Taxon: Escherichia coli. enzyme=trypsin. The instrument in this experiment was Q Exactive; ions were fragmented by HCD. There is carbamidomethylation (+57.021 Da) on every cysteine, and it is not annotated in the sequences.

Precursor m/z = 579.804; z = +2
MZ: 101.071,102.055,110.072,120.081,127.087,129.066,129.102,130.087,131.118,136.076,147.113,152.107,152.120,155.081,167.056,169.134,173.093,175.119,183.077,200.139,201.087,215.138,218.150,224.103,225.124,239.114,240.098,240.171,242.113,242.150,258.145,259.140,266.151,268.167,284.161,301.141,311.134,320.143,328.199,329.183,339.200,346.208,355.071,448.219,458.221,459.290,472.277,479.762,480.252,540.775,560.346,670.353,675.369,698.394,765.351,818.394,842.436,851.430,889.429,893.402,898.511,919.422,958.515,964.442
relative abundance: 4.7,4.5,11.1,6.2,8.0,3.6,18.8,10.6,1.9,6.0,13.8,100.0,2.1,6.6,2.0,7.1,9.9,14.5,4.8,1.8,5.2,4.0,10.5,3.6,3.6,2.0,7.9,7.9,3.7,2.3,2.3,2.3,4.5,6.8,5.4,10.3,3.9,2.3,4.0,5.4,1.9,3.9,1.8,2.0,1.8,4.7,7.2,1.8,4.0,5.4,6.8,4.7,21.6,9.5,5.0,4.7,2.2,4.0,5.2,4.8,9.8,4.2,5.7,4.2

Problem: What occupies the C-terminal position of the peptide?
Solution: That is lysine (K).

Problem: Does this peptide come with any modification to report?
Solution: Yes, specifically crotonylation on K4.

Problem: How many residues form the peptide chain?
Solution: Its length is 10 residues.

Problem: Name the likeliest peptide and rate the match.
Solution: EASK[Crotonyl]DTLQAK
Chance of being right: 0.99

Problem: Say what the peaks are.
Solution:
m/z 101.071: immonium Q
m/z 102.055: a1
m/z 129.102: y1-H2O
m/z 130.087: y1-NH3
m/z 147.113: y1
m/z 173.093: a2
m/z 183.077: b2-H2O
m/z 200.139: y2-H2O
m/z 201.087: b2
m/z 218.150: y2
m/z 328.199: y3-H2O
m/z 329.183: y3-NH3
m/z 346.208: y3
m/z 458.221: int DTLQ
m/z 459.290: y4
m/z 479.762: y8^2+
m/z 560.346: y5
m/z 675.369: y6
m/z 958.515: y8

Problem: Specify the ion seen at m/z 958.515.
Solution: For m/z 958.515, the assignment is y8: the last 8 residues (SKDTLQAK), charge 1+.

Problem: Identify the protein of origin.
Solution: Aconitate hydratase A (acnA, P25516), residues 7 to 16.

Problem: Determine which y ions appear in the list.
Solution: y1, y2, y3, y4, y5, y6 and y8.